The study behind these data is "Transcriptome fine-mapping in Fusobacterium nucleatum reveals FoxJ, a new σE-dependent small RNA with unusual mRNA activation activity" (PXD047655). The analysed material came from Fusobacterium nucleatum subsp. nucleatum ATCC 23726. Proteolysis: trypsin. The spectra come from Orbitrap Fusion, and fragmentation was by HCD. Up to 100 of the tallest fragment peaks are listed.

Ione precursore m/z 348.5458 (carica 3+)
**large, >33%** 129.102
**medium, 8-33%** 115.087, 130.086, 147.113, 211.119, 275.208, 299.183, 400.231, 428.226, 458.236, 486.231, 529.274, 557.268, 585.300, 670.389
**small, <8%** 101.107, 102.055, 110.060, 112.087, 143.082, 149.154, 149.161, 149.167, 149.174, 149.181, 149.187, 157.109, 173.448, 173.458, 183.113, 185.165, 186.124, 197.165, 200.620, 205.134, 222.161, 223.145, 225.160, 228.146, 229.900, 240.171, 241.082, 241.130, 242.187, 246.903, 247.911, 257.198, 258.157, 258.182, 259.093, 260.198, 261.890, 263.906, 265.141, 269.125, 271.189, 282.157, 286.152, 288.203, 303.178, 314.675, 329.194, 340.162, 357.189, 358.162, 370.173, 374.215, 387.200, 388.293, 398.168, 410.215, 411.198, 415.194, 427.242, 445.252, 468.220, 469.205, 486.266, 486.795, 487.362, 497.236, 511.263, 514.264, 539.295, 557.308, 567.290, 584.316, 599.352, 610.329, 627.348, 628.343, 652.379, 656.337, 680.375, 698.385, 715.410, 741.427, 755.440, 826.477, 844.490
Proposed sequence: AAREEVIKK (prob. 99%)
Mods: none | Elemental formula: C45H82N14O14 | Bond coverage: 8 of 8 | Protein: Tyrosine phenol-lyase (tpl, Q8RHM6) | Position in protein: 25-33 | Species: Fusobacterium nucleatum
Ion assignments:
y1	147.113
y2	275.208
y3	388.293
y4	487.362
y8++	486.795
b2	143.082
b3	299.183
b4	428.226
b5	557.268
b6	656.337
y1-H2O	129.102
y1-NH3	130.086
y2-H2O	257.198
y2-NH3	258.182
b3-NH3	282.157
b4-H2O	410.215
b4-NH3	411.198
a2	115.087
a3	271.189
a4	400.231
a5	529.274
a6	628.343
internal-ARE	357.189
internal-EEV	358.162
internal-REE	415.194
internal-AREE	486.231
internal-REEV	514.264
imm(K)	101.107
imm(E)	102.055
imm(R-NH3)	112.087